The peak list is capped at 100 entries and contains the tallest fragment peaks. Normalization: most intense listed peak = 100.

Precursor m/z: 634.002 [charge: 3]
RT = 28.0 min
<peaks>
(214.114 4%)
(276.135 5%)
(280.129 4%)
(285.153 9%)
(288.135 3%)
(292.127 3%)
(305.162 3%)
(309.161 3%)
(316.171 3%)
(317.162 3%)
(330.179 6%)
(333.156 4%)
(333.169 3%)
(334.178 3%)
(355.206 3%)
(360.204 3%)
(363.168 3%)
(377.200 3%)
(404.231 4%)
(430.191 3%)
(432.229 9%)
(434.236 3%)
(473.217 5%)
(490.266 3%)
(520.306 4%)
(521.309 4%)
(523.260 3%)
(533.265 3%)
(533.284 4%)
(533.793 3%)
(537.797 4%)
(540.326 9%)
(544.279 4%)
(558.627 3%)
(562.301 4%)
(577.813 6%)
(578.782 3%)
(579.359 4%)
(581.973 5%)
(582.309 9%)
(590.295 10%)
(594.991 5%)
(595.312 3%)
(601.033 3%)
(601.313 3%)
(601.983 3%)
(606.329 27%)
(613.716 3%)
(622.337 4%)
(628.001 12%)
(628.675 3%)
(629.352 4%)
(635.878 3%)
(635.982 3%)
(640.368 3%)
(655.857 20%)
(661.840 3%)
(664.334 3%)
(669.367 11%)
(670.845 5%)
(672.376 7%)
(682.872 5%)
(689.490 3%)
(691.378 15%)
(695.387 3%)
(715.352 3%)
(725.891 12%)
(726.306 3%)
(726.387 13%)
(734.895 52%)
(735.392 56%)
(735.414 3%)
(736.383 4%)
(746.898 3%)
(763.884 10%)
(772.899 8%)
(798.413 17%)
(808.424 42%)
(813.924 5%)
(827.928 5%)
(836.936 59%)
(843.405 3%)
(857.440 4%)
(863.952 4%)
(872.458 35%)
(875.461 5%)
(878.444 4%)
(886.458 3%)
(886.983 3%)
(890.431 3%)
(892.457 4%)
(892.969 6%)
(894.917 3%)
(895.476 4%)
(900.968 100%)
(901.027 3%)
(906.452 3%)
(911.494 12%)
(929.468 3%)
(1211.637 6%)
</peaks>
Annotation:
int AGF 276.14
b4 285.15
int GFS 292.13
int GAGF 333.16
y3 355.21
int AGFS 363.17
a5 404.23
b5 432.23
y8(2+) 520.31
int EK[Carbamidomethyl]AH 523.26
y4 540.33
a7 562.30
y9(2+) 577.81
y16(3+) 581.97
y16(3+) 13C 582.31
b7 590.30
y10(2+) 606.33
parent-18(3+) 628.00
y11(2+) 655.86
y5 669.37
y12-17(2+) 682.87
y12(2+) 691.38
y13-18(2+) 725.89
y13-17(2+) 726.39
y13(2+) 734.90
y13(2+) 13C 735.39
y6 798.41
y14(2+) 808.42
y15-18(2+) 827.93
y15(2+) 836.94
b10-18 843.41
y16-17(2+) 863.95
y16(2+) 872.46
y17-17(2+) 892.46
y17(2+) 900.97
y7 911.49
y10 1211.64
Peptide: VGAGFSAVGDKIEEK[Carbamidomethyl]AHK - 85%
Mods: carbamidomethylation on K15; Molecular formula: C83H134N24O27; Theoretical neutral mass: 1898.9850 Da; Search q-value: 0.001; Observed mass: 1898.984 Da

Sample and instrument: In terms of species, the sample is from Adineta vaga. Sample conditions: material: whole animal soluble protein extract. Proteins were subjected to digestion with trypsin. Instrument of acquisition: timsTOF Pro.